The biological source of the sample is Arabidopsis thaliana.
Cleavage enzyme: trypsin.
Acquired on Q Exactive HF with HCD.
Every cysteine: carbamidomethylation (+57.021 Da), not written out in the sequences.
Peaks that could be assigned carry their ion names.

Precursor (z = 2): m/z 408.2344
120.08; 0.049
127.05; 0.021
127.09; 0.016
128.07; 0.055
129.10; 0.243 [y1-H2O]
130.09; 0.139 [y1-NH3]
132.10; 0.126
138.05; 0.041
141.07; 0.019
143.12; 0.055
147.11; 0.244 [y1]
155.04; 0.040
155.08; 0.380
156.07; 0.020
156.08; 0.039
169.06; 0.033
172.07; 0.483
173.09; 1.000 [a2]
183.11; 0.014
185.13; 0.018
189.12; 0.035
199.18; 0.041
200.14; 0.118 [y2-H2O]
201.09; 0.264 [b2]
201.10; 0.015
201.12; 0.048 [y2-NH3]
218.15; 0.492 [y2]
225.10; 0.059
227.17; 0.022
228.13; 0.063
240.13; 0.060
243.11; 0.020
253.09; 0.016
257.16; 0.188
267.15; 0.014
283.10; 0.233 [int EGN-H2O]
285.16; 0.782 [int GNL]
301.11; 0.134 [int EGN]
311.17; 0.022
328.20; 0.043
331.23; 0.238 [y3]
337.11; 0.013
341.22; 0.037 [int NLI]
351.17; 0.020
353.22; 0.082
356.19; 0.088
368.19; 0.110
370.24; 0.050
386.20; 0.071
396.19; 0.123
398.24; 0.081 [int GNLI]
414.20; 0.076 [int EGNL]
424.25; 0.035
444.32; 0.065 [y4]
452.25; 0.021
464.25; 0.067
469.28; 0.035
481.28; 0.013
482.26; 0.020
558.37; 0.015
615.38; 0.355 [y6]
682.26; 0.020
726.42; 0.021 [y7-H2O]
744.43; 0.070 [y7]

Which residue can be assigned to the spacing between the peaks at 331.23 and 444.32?
The residue matching the gap of 113.09 is leucine or isoleucine (L/I), residue mass 113.08.

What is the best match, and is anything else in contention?
AEGNLIAK
Estimated confidence: 99%
Next best: none in contention